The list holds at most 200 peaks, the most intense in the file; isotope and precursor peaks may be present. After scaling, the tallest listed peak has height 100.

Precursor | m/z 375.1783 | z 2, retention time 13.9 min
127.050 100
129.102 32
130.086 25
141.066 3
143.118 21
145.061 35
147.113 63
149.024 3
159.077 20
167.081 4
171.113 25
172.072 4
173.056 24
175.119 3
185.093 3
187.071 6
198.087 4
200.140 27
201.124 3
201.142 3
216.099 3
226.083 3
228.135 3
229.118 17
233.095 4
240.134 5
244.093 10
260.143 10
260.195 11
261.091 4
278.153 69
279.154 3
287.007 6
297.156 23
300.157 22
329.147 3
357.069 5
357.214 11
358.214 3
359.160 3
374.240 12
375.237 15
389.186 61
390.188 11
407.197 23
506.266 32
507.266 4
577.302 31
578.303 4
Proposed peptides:
1. GDAVEMK [99%]
Elemental formula: C30H52N8O12S
Calculated monoisotopic mass: 748.3425 Da
Explained intensity: 69%
Backbone bonds with an ion: 5 of 6
Protein match: Glutaminase GtaA (AFUA_3G07030, Q4WWT9)
Location: 112-118
Ions assigned:
129.102 → y1-H2O
130.086 → y1-NH3
143.118 → internal-AV-CO
145.061 → a2
147.113 → y1
159.077 → internal-DA-CO
171.113 → internal-AV
173.056 → b2
187.071 → internal-DA
201.124 → internal-VE-CO
216.099 → a3
226.083 → b3-H2O
229.118 → internal-VE
233.095 → internal-EM-CO
244.093 → b3
260.143 → y2-H2O
261.091 → internal-EM
278.153 → y2
279.154 → y2 13C
300.157 → internal-AVE
389.186 → y3-H2O
390.188 → y3-H2O 13C
407.197 → y3
506.266 → y4
507.266 → y4 13C
577.302 → y5
578.303 → y5 13C

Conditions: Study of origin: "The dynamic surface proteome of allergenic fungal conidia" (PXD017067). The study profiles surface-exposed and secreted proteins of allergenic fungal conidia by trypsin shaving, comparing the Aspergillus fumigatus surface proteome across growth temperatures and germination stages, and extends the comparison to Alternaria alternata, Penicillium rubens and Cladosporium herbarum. Live conidia washed in ammonium bicarbonate, shaved with trypsin for 5 min, filtered and dried; secreted proteins purified by C4 SPE and digested. Nano-RSLC C18 reversed-phase, Q Exactive Plus/HF, positive mode, Top10 DDA with HCD. Recorded for this sample: material: resting conidia. Proteins were subjected to digestion with trypsin.